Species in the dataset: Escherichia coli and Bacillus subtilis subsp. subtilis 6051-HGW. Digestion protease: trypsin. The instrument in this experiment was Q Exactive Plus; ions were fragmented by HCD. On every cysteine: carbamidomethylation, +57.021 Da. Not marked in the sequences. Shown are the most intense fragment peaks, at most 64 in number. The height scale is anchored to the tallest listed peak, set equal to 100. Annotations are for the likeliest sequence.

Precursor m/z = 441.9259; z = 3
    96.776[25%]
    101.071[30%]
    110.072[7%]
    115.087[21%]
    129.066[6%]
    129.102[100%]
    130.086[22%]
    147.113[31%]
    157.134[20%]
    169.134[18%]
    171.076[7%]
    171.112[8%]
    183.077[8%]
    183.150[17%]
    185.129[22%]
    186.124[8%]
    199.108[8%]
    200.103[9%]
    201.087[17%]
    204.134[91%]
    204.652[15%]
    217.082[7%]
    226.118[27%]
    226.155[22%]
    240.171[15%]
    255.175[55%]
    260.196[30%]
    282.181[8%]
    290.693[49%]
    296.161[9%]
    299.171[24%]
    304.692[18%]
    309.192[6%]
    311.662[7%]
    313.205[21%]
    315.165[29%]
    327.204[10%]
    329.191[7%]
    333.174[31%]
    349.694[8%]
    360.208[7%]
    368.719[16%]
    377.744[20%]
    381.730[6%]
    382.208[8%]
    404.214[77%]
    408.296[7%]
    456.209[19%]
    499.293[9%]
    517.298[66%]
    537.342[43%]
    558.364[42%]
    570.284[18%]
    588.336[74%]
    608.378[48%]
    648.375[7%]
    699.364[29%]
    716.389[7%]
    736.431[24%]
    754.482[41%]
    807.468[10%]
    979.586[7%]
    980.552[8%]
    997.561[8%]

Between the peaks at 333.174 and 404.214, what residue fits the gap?
Difference 71.040, in line with alanine (A) (residue mass 71.037).

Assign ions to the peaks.
147.11 (y1) | 204.13 (y2) | 333.17 (y3) | 404.21 (y4) | 517.30 (y5) | 588.34 (y6) | 716.39 (y7) | 997.56 (y10) | 499.29 (y10^2+) | 199.11 (b2) | 327.20 (b3) | 537.34 (b5) | 608.38 (b6) | 304.69 (b6^2+) | 736.43 (b7) | 368.72 (b7^2+) | 807.47 (b8) | 129.10 (y1-H2O) | 130.09 (y1-NH3) | 186.12 (y2-H2O) | 315.17 (y3-H2O) | 699.36 (y7-NH3) | 349.69 (y7-H2O^2+) | 980.55 (y10-NH3) | 309.19 (b3-H2O) | 360.21 (b7-NH3^2+) | 171.11 (a2) | 157.13 (int IA-CO) | 183.08 (int AE-H2O) | 185.13 (int IA) | 200.10 (int AQ) | 201.09 (int AE) | 226.16 (int PK) | 282.18 (int PIA) | 101.07 (Imm-Q)

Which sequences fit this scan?
TPKPIAQALAEGK, probability 99%

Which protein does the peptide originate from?
DNA-binding protein StpA (stpA, P0ACG2, Escherichia coli), residues 115 to 127.

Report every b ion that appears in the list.
b2, b3, b5, b6, b7 and b8.

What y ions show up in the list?
y1, y2, y3, y4, y5, y6, y7 and y10.

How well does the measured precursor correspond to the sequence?
Theoretical m/z = 441.9259, thus error = +0.1 ppm.